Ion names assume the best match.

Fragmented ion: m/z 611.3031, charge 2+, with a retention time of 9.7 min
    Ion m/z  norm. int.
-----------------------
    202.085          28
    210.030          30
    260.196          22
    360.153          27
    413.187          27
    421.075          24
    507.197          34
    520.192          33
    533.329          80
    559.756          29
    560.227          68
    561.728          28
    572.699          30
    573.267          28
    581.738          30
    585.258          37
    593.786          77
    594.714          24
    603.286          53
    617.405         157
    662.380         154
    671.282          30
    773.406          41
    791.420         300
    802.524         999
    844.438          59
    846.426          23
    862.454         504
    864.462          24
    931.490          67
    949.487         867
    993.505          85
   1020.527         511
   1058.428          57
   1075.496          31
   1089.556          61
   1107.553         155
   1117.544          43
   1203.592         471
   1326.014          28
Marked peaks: 202.085: b2+ | 260.196: y2+ | 360.153: b4+ | 533.329: y5+ | 560.227: b6+ | 662.380: y6+ | 773.406: y7-H2O+ | 791.420: y7+ | 844.438: y8-H2O+ | 862.454: y8+ | 931.490: y9-H2O+ | 949.487: y9+ | 1020.527: y10+ | 1075.496: b11+ | 1089.556: y11-H2O+ | 1107.553: y11+
Best candidate: NSASAEESSVIK, secure
Modifications: none | Calculated mass: 1220.5885 Da | Precursor mass error: +2.6 ppm | Bonds covered: 9 of 11 | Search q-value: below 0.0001 | Observed mass: 1220.592 Da

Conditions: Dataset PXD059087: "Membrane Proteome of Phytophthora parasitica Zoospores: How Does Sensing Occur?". The sample was taken from Phytophthora nicotianae. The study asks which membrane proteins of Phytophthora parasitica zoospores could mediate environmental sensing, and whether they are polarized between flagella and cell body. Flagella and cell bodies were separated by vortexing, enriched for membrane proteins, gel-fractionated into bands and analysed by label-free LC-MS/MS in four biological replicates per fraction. enzyme=trypsin. These spectra were measured on timsTOF Pro.